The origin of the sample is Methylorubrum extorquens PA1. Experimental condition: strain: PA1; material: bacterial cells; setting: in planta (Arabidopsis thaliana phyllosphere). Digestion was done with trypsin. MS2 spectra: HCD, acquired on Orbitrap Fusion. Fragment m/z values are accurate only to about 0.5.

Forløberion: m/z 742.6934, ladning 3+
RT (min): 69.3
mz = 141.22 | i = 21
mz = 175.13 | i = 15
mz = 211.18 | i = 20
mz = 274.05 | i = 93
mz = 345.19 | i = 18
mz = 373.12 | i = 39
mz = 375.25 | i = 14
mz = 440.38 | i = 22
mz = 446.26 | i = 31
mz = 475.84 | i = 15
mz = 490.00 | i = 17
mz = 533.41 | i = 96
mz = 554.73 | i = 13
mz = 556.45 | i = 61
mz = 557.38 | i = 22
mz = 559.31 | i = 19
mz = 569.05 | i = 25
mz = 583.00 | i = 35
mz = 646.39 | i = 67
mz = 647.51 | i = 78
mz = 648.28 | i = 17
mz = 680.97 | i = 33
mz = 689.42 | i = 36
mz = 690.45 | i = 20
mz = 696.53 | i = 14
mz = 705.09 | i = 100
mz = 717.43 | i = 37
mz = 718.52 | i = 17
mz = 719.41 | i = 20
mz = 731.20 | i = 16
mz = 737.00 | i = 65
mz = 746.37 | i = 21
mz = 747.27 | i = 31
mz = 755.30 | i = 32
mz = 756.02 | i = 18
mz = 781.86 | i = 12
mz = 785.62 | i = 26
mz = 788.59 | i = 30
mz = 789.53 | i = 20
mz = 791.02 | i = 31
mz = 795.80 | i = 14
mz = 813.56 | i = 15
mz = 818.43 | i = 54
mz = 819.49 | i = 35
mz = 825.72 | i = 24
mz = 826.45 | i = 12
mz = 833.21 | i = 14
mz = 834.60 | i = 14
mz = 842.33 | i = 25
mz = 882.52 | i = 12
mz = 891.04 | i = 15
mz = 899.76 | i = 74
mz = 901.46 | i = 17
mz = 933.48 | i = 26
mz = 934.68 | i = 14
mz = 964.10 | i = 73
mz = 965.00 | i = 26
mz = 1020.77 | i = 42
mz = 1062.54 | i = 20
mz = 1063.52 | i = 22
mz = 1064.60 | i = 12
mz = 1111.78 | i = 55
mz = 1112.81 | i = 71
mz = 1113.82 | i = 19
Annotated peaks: 175.13 is y(1), 375.25 is y(3), 446.26 is y(4), 475.84 is b(8)²⁺, 533.41 is b(9)²⁺, 559.31 is y(5), 583.00 is b(10)²⁺, 646.39 is y(6), 647.51 is b(11)²⁺, 680.97 is y(18)³⁺, 705.09 is b(12)²⁺, 717.43 is y(7), 718.52 is y(7) isotope, 719.41 is y(19)³⁺, 737.00 is precursor-H2O³⁺, 746.37 is b(13)-H2O²⁺, 755.30 is b(13)²⁺, 781.86 is b(14)-H2O²⁺, 785.62 is y(14)²⁺, 791.02 is b(14)²⁺, 813.56 is b(7), 818.43 is y(8), 819.49 is y(8) isotope, 834.60 is b(15)²⁺, 842.33 is y(15)²⁺, 899.76 is y(16)²⁺, 933.48 is y(9), 934.68 is y(9) isotope, 964.10 is y(17)²⁺, 1020.77 is y(18)²⁺, 1062.54 is y(10)
Shortlist: {"ADLEDLRHDVEDTASLAAER": 0.99}
Modified residues: none | Calculated monoisotopic mass: 2225.0560 Da | Bonds covered: 18 of 19 | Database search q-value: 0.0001 | Neutral mass: 2225.058 Da | Residues the ladder does not order: A18-E19